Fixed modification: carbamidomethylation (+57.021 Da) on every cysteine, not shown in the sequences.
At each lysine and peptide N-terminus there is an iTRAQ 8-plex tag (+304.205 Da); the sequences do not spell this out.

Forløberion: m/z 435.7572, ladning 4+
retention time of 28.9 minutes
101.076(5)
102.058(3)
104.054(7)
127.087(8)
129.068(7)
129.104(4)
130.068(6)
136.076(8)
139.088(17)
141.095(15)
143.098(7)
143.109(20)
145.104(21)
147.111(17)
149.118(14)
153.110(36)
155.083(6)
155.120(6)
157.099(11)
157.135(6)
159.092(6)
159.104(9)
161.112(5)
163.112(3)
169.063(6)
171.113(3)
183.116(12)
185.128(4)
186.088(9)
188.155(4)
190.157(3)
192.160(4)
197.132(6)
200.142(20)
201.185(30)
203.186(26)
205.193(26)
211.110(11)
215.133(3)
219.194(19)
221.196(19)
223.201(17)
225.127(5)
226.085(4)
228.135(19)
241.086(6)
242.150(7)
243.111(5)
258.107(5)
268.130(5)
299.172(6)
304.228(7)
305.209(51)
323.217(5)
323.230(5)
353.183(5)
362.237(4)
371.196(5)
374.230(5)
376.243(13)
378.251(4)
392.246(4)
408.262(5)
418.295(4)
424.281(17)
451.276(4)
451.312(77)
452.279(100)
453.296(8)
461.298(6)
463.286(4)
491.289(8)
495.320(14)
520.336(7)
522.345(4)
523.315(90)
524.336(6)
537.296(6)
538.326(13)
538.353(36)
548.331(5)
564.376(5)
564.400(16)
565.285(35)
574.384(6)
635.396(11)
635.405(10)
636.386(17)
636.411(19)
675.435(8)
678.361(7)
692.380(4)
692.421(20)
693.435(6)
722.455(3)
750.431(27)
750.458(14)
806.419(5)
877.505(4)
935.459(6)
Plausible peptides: {"FALNLGQGPSK": "secure"}
Mods: only the fixed ones; Theoretical neutral mass: 1739.0191 Da; Share of listed intensity explained: 33%; Taxon: Felis catus; Residues the ladder does not order: G6-Q7
Fragment matches: y1 at 451.31, y2 at 538.35, y3 at 635.41, y4 at 692.42, y6 at 877.51, b1 at 452.28, b2 at 523.32, b3 at 636.41, b4 at 750.46, y2-18 at 520.34, a1 at 424.28, a2 at 495.32, a4 at 722.46, GQG internal at 243.11, ALN internal at 299.17

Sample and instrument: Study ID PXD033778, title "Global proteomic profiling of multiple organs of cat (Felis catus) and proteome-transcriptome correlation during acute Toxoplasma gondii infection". Organism(s): Felis catus. Sample details: time: 7 days post-infection. Proteolytic enzyme: trypsin. Measurements were performed with TripleTOF 5600 as the instrument.